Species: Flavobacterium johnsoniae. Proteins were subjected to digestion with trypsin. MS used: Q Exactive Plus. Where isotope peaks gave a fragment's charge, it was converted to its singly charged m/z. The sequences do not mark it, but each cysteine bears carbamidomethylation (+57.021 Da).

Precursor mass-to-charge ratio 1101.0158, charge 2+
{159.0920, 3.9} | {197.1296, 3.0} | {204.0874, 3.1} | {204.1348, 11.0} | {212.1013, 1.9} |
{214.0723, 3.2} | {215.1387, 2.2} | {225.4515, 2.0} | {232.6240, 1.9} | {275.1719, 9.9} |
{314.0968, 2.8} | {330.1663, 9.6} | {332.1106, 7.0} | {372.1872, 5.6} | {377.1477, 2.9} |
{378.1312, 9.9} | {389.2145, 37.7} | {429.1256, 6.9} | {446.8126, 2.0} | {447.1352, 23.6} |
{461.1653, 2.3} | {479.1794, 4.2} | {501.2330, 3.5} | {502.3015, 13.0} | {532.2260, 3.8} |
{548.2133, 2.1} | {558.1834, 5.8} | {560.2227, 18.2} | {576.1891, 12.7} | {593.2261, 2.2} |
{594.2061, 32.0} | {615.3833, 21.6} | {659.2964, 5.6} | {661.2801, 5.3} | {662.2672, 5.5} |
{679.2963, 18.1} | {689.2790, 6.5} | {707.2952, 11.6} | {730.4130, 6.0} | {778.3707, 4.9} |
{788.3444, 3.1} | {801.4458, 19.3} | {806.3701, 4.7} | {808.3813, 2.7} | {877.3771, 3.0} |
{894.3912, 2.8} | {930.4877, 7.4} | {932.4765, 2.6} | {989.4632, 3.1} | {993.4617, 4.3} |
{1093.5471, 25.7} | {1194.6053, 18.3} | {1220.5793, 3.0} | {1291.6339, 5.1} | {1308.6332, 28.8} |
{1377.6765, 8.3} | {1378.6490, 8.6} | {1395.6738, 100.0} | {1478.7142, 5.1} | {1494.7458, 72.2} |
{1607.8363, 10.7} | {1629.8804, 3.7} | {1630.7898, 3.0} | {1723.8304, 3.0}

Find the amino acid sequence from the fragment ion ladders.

For the precursor at m/z 1101.0158 in charge state 2+, the neutral mass is 2200.017 Da.

y series, C-terminal end first, starting from the mass of water plus a proton (19.018):
y2 204.1348: +185.1170 = perhaps G + K (order unknown)
y3 275.1719: +71.0371 = A
y4 389.2145: +114.0426 = N
y5 502.3015: +113.0870 = L/I
y6 615.3833: +113.0818 = L/I
y7 730.4130: +115.0297 = D
y8 801.4458: +71.0328 = A
y9 930.4877: +129.0419 = E
y10 1093.5471: +163.0594 = Y
y11 1194.6053: +101.0582 = T
y12 1308.6332: +114.0279 = N
y13 1395.6738: +87.0406 = S
y14 1494.7458: +99.0720 = V
y15 1607.8363: +113.0905 = L/I
Final y -> MH+: 593.19 = residues left unassigned

b series (read from the N-terminus; start 1.007, a proton):
b? 378.1312: +377.1239 = residues left unassigned
b? 479.1794: +101.0482 = T
b? 594.2061: +115.0267 = D
b? 707.2952: +113.0891 = L/I
b? 806.3701: +99.0749 = V

Result: <377.1239>TDLVSNTYEADLLNA<185.1170>, incomplete where a mass is shown. L stands for leucine or isoleucine, which have the same mass.

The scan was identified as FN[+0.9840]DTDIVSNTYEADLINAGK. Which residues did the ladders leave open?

377.1239 Da is FN[+0.9840]D, whose residues add up to 377.122.
185.1170 Da is GK, whose residues add up to 185.116.
Whole peptide: calculated 2200.017 Da, measured 2200.017.

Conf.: 95%
Fragment ions:
y13: 1395.6738
y14: 1494.7458
y4: 389.2145
b5: 594.2061
y12: 1308.6332
y10: 1093.5471
N[+0.9840]DTD internal: 447.1352
y6: 615.3833
y8: 801.4458
y11: 1194.6053
a6: 679.2963
y5: 502.3015
b5-H2O: 576.1891
b6: 707.2952
y2: 204.1348
y15: 1607.8363
y3: 275.1719
b3: 378.1312
TDI internal: 330.1663
y13-NH3: 1378.6490
y13-H2O: 1377.6765
y9: 930.4877
N[+0.9840]DT internal: 332.1106
b6-H2O: 689.2790
y7: 730.4130
y4-NH3: 372.1872
y12-NH3: 1291.6339
b7: 806.3701
b4: 479.1794
b7-H2O: 788.3444
N[+0.9840]DT-H2O internal: 314.0968
b4-H2O: 461.1653